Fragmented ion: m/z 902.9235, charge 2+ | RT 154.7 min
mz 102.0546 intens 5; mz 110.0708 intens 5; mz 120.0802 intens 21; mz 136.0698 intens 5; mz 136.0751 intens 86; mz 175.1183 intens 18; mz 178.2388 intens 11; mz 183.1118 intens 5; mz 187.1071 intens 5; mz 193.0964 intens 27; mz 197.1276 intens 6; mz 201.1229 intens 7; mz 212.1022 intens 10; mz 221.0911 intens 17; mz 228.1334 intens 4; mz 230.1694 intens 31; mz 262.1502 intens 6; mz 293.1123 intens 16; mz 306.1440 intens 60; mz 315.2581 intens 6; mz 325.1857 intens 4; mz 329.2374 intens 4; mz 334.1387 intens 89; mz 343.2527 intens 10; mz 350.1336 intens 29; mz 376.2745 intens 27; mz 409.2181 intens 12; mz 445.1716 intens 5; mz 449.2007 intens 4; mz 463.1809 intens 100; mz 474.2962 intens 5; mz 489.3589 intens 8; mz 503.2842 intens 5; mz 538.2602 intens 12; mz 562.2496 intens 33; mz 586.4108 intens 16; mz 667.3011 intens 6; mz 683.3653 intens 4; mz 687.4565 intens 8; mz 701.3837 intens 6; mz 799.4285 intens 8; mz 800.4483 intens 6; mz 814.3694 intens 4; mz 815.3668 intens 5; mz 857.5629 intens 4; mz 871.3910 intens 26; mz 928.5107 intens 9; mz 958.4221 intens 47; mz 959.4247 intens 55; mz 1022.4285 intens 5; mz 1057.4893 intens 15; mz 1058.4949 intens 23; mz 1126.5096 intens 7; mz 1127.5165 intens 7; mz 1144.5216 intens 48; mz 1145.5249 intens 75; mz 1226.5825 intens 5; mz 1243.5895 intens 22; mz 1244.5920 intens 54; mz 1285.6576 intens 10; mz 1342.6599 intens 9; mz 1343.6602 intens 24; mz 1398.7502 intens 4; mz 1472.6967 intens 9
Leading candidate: (+42.01)-AGYEVVSVSGFEEFSR [almost certain]
Modifications: acetylation on the N-terminus | Elemental formula: C81H117N19O28 | Theoretical neutral mass: 1803.8315 Da | Share of listed intensity explained: 65% | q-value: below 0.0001 | Protein match: Thioredoxin domain-containing protein 17 (TXNDC17, A0ABI8ADY3) | Organism: Felis catus | Neutral mass: 1803.832 Da
Peak identities: immonium E at 102.0546 | immonium F at 120.0802 | immonium Y at 136.0751 | y1 at 175.1183 | internal VS at 187.1071 | internal GY-CO at 193.0964 | internal GY at 221.0911 | y2 at 262.1502 | internal YE at 293.1123 | a3 at 306.1440 | b3 at 334.1387 | internal GYE at 350.1336 | y3 at 409.2181 | b4-H2O at 445.1716 | internal GYEV at 449.2007 | b4 at 463.1809 | y4 at 538.2602 | b5 at 562.2496 | y5 at 667.3011 | y6 at 814.3694 | y7 at 871.3910 | y8 at 958.4221 | y8 M+1 at 959.4247 | y9 at 1057.4893 | y10-H2O at 1126.5096 | y10-H2O M+1 at 1127.5165 | y10 at 1144.5216 | y11 at 1243.5895 | y12 at 1342.6599

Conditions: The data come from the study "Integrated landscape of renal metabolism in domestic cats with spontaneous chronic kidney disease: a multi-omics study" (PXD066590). Sample organism: Felis catus. Sample conditions: material: kidney cortex. Digestion enzyme: trypsin. Tandem mass spectra were obtained on Orbitrap Fusion Lumos.